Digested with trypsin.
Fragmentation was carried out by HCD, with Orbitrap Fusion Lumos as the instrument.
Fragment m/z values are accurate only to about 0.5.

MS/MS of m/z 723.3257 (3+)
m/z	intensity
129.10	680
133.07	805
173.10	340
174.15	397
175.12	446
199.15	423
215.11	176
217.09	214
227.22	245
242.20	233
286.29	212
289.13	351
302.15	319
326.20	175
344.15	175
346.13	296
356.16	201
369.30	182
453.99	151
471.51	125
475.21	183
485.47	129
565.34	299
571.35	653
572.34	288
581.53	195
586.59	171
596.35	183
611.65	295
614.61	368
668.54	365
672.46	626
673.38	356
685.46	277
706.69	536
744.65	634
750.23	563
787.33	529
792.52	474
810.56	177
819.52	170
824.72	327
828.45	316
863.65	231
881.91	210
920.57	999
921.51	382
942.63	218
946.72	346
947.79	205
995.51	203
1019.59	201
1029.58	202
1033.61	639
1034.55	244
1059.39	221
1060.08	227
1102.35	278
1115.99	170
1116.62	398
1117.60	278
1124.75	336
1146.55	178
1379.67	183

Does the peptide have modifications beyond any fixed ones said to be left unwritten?
Yes. Modification entry: acetylation on the N-terminus.

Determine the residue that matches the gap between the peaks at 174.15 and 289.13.
Subtraction gives 114.98, which matches the residue mass of aspartate (D) (115.03).

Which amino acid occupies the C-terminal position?
That is arginine (R).

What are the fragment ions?
175.12 is y1+ | 571.35 is y4+ | 286.29 is y4++ | 672.46 is y5+ | 828.45 is y7+ | 942.63 is y8+ | 1029.58 is y9+ | 1116.62 is y10+ | 174.15 is b1+ | 289.13 is b2+ | 346.13 is b3+ | 475.21 is b4+ | 344.15 is y2-NH3+ | 810.56 is y7-H2O+ | 572.34 is y4+ isotope | 673.38 is y5+ isotope | 1117.60 is y10+ isotope

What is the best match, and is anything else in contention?
[Acetyl]-MDGESEVDFSSNGVTPLWR
Confidence: very strong, 99%
Close rivals: n/a